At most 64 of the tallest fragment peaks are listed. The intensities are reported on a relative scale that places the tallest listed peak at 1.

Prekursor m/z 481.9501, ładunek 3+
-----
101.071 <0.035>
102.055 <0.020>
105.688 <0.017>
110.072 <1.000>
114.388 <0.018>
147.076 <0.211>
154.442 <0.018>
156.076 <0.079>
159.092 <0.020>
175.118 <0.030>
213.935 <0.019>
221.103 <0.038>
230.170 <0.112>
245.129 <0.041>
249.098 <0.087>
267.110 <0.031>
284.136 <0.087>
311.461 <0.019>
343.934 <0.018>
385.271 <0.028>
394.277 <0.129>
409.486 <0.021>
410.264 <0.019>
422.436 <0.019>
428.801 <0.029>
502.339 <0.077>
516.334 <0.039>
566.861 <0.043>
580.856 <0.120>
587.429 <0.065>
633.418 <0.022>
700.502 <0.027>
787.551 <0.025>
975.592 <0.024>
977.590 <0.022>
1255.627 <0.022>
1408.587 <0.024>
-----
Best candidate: (tmt)-K(tmt)ISPFEHQ (prob. 0.98)
Error: -0.2 ppm
Termini: one end was not made by the enzyme
Order not fixed by the main ion series: P4-F5
Peak identities:
110.072: imm. H
147.076: y1
394.277: b3²⁺
580.856: b6²⁺
230.170: tag ion
284.136: y2
587.429: b1
245.129: internal PF
516.334: b5²⁺
101.071: imm. Q
267.110: y2-NH3
385.271: b3-H2O²⁺
700.502: b2
787.551: b3
102.055: imm. E

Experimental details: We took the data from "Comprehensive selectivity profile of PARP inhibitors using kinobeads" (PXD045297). The biological material was derived from Homo sapiens. Enzyme used for proteolysis: trypsin.